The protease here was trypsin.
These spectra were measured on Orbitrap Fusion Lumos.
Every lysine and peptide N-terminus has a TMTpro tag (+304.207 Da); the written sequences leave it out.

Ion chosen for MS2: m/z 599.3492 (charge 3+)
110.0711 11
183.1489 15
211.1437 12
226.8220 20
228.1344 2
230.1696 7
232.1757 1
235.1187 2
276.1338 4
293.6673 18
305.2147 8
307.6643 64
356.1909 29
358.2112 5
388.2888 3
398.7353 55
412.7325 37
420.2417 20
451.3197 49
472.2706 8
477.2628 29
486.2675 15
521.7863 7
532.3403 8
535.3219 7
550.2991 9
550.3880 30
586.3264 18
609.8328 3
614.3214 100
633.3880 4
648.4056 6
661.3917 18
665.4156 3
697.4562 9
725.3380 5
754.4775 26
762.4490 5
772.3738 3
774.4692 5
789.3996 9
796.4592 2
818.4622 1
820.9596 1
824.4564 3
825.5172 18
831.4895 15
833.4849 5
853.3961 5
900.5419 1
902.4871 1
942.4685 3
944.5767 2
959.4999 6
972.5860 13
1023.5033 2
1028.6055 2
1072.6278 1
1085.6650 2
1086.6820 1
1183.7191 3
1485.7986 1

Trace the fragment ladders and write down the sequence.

The precursor has m/z 599.3492 and charge 3+, which gives a neutral mass of 1795.026 Da.

Starting from water plus a proton (19.018), the y series reads from the C-terminus:
y1 451.3197: +432.3019 = K(+304.21)
y2 550.3880: +99.0683 = V
y3 697.4562: +147.0682 = F
y4 754.4775: +57.0213 = G
y5 825.5172: +71.0397 = A
y6 972.5860: +147.0688 = F
y7 1085.6650: +113.0790 = L/I
Beyond the last y ion, up to the whole peptide (MH+): 710.37 = residues left unassigned

Stepping through the b ions from the N-terminus, beginning from a proton (1.007):
b1 420.2417: +419.2344 = D with the terminal +304.21
b2 477.2628: +57.0211 = G
b3 614.3214: +137.0586 = H
b5 824.4564: +210.1350 = possibly L/I + P

From b 614.3214, y 1085.6650 and the neutral mass: 97.05 = P

Peptide matched to the spectrum: DGHPLFAGFVK, computed mass 1795.028 Da. The ladders do not distinguish L from I.

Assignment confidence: very strong
Identified fragments:
y1	451.32
y2	550.39
y3	697.46
y4	754.48
y5	825.52
y6	972.59
y7	1085.67
b1	420.24
b2	477.26
b3	614.32
b3^2	307.66
b4^2	356.19
b5	824.46
b5^2	412.73
b6^2	486.27
b7^2	521.79
b8^2	550.30
a3	586.33
a5	796.46
int PL-CO	183.15
int PL	211.14
int HP	235.12
int FAG	276.13
int PLF	358.21
imm H	110.07
whole tag	305.21